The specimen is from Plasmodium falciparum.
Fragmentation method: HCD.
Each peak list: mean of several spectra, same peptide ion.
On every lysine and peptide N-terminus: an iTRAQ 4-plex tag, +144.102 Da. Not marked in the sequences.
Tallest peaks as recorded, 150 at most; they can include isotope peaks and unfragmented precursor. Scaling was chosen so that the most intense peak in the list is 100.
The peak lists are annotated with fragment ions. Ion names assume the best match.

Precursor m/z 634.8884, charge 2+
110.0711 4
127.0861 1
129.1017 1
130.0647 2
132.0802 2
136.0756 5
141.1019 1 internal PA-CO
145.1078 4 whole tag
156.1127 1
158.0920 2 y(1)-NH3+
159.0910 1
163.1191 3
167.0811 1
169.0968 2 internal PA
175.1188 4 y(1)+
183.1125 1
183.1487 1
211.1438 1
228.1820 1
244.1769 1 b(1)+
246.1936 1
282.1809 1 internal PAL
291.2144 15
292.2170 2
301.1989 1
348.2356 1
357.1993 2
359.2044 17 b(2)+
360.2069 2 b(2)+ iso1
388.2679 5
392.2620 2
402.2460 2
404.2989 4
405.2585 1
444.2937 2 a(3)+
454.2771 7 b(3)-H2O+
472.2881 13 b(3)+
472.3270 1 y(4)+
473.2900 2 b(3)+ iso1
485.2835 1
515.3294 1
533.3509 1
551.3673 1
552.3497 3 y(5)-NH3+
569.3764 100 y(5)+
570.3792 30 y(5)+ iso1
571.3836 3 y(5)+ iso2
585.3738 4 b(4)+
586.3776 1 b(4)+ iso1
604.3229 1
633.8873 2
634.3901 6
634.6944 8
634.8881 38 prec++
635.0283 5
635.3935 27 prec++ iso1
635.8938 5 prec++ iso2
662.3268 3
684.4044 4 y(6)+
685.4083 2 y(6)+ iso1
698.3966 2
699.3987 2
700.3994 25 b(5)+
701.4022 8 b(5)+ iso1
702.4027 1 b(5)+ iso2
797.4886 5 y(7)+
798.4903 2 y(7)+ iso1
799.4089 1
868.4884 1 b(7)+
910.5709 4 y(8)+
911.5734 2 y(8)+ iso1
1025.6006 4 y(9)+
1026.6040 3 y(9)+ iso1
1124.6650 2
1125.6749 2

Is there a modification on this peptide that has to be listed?
None.

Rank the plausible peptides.
#1 VDILDPALLR, very strong, 99%

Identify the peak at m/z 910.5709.
m/z: 910.5709 | Ion: y(8)+ | Description: the last 8 residues (ILDPALLR), charge 1+